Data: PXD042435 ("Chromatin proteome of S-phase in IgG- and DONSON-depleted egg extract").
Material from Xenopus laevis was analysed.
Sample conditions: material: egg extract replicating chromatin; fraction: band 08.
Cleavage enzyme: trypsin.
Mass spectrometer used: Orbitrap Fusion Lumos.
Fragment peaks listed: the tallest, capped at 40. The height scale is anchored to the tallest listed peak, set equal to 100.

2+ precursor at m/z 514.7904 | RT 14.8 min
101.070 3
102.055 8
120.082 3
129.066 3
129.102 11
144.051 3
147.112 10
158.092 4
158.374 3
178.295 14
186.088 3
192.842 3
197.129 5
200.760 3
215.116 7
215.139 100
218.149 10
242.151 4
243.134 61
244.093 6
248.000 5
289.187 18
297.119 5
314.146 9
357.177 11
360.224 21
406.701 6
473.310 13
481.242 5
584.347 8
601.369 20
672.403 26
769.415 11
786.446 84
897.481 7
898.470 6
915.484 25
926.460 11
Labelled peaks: 147.112 = y1, 218.149 = y2, 289.187 = y3, 360.224 = y4, 473.310 = y5, 601.369 = y6, 672.403 = y7, 786.446 = y8, 915.484 = y9, 243.134 = b2, 357.177 = b3, 129.102 = y1-H2O, 769.415 = y8-NH3, 897.481 = y9-H2O, 898.470 = y9-NH3, 215.139 = a2, 158.092 = int. NA-CO, 186.088 = int. NA, 242.151 = int. QL, 244.093 = int. EN, 314.146 = int. NAQ, 101.070 = immonium Q, 102.055 = immonium E
First choice: LENAQLAAAK, 0.99
PTMs: none | Explained intensity: 85% | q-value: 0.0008 | Measured neutral mass: 1027.566 Da | Residues the ladder does not order: none